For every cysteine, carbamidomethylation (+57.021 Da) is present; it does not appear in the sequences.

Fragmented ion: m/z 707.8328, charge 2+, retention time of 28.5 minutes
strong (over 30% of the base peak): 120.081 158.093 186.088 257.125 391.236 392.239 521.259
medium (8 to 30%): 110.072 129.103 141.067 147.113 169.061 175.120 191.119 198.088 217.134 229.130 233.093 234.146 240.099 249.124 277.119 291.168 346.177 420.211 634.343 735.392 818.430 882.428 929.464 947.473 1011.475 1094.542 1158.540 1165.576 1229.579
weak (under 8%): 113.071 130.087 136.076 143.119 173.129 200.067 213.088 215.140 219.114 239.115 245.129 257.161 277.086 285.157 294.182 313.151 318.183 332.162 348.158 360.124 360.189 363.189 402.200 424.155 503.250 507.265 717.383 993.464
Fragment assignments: 120.081 -> imm. F | 129.103 -> y1-18 | 130.087 -> y1-17 | 147.113 -> y1 | 158.093 -> a2 | 169.061 -> b2-17 | 186.088 -> b2 | 191.119 -> internal AF-28 | 215.140 -> internal TL | 219.114 -> internal AF | 229.130 -> a3 | 234.146 -> y2 | 239.115 -> b3-18 | 240.099 -> b3-17 | 249.124 -> internal FE-28 | 257.125 -> b3 | 277.086 -> internal EM[Oxidation] | 277.119 -> internal FE | 291.168 -> y3 | 348.158 -> internal AFE | 402.200 -> y4-18 | 420.211 -> y4 | 424.155 -> internal FEM[Oxidation] | 503.250 -> y5-18 | 521.259 -> y5 | 634.343 -> y6 | 717.383 -> y7-18 | 735.392 -> y7 | 818.430 -> y8-64 | 882.428 -> y8 | 947.473 -> y9-64 | 993.464 -> y9-18 | 1011.475 -> y9 | 1094.542 -> y10-64 | 1158.540 -> y10 | 1165.576 -> y11-64 | 1229.579 -> y11
Call: NAAFEM[Oxidation]TLTEGSK (prob. 99%)
Modified residues: oxidation on M6
Calculated mass: 1413.6446 Da
Precursor error: +4.6 ppm
Intensity explained: 73%
Bond coverage: 11 of 12
From protein: Enoyl-CoA hydratase, mitochondrial (ECHS1, P30084)
Protein positions: 245-257
Precursor neutral mass: 1413.651 Da
Stretches of unproven order: N1-A2

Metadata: The sample under study is from Homo sapiens. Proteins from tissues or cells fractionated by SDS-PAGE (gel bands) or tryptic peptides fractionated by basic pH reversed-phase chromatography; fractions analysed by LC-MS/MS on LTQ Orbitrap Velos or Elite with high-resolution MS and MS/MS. Conditions of this sample: clinical group: histologically normal; time: adult; material: liver; extract: basic reversed-phase peptide fractionation; method: basic reversed-phase fractionation, LTQ Orbitrap Velos; fraction: 01. The peptide ions were fragmented by HCD.